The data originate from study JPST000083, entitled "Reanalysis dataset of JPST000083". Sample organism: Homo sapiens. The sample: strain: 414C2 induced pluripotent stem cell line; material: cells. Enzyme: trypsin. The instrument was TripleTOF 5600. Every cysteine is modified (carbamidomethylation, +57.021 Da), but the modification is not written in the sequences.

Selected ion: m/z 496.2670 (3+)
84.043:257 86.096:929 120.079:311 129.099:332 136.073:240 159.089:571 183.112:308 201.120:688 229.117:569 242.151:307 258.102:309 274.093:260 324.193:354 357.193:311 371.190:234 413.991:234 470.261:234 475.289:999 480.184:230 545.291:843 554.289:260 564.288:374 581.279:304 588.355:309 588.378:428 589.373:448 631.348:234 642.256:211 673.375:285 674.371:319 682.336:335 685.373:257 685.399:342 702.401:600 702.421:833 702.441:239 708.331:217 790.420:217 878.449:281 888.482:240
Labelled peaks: 86.096 -> imm(L/I) | 159.089 -> imm(W) | 201.120 -> a2 | 229.117 -> b2 | 242.151 -> int(IQ) | 324.193 -> b3-H2O | 470.261 -> b4 | 475.289 -> y4 | 564.288 -> y9-H2O++ | 588.378 -> y5 | 685.399 -> y6-NH3 | 702.421 -> y6 | 888.482 -> y7
Sequence: EVIQEWNLTNIK
Match confidence: confident, 99%
Modifications: none; Formula: C67H107N17O21; Calculated mass: 1485.7827 Da; Mass error: -2.4 ppm; Backbone bonds with an ion: 6 of 11; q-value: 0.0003; Neutral mass: 1485.779 Da; Residues the ladder does not order: E1-V2, I3-Q4, T9-K12